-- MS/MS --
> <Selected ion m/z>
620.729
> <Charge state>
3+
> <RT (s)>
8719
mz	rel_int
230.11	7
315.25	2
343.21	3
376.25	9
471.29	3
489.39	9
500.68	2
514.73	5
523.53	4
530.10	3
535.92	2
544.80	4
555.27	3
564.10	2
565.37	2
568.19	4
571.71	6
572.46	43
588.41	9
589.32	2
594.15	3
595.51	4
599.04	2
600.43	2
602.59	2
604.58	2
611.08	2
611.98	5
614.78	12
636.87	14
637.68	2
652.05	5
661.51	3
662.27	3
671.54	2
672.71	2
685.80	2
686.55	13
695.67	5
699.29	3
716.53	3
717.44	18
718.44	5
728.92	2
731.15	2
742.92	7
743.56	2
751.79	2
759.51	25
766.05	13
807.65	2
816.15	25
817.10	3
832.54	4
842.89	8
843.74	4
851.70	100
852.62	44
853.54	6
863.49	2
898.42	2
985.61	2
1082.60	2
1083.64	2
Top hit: (+229.16)-LGASLK(+229.16)DEVLK(+229.16)
Certainty: high, 99%
PTMs: a TMT 6/10/11-plex tag on the N-terminus, a TMT 6/10/11-plex tag on K6 and a TMT 6/10/11-plex tag on K11; Calculated monoisotopic mass: 1859.1700 Da; Explained intensity: 38%; Bond coverage: 9 of 10; Peptide ends: one end was not made by the enzyme; Order not shown by the fragments: A3-S4
Annotation: y1 = 376.25 | y2 = 489.39 | y3 = 588.41 | y4 = 717.44 | y5 = 832.54 | y6(2+) = 595.51 | y7(2+) = 652.05 | y9(2+) = 731.15 | y10(2+) = 759.51 | b1 = 343.21 | b5 = 671.54 | b7(2+) = 572.46 | b8(2+) = 636.87 | b10(2+) = 742.92 | a1 = 315.25 | b9(2+) or y8-18(2+) = 686.55 | precursor-18(3+) = 614.78 | y3 iso1 = 589.32 | y4 iso1 = 718.44

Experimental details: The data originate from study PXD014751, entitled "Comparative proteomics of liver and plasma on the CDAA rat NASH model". Sampled organism(s): Rattus norvegicus. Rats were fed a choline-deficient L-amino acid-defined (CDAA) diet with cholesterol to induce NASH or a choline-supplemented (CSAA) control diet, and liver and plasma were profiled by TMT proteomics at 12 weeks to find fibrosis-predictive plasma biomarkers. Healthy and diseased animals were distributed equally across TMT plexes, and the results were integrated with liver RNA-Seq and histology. Conditions of this sample: strain: Han Wistar (RjHan:WI); time: 12 weeks on diet; diet: CDAA and CSAA animals mixed in one TMT plex. enzyme=trypsin. The measurements used Orbitrap Fusion Lumos as the mass spectrometer and CID for fragmentation. Fragment m/z values are accurate only to about 0.5.